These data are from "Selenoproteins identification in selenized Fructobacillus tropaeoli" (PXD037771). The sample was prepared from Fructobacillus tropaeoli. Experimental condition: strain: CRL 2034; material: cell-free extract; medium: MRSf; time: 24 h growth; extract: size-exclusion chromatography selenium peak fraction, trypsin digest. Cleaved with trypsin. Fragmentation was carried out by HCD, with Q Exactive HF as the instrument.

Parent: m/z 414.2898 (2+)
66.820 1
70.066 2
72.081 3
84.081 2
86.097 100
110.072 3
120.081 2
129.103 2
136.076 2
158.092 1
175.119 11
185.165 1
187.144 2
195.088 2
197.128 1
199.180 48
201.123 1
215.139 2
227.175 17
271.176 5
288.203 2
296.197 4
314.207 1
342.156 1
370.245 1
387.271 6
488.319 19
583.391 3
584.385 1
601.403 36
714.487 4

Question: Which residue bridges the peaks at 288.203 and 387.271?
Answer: The peaks are 99.068 apart, matching valine (V) with residue mass 99.068.

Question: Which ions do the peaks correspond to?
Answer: y(1) = 175.12, y(2) = 288.20, y(3) = 387.27, y(4) = 488.32, y(5) = 601.40, y(6) = 714.49, b(2) = 227.18, y(1)-NH3 = 158.09, y(2)-NH3 = 271.18, y(3)-NH3 = 370.25, y(5)-H2O = 583.39, a(2) = 199.18, LT-CO internal = 187.14, LT-H2O internal = 197.13, TV internal = 201.12, LT internal = 215.14, LTV-H2O internal = 296.20, LTV internal = 314.21, V immonium = 72.08, L/I immonium = 86.10

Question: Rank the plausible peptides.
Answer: LLLTVIR (confidence 99%)

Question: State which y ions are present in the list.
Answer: y1, y2, y3, y4, y5 and y6.

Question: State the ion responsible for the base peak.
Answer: It is L/I immonium at m/z 86.097: the immonium ion of leucine or isoleucine.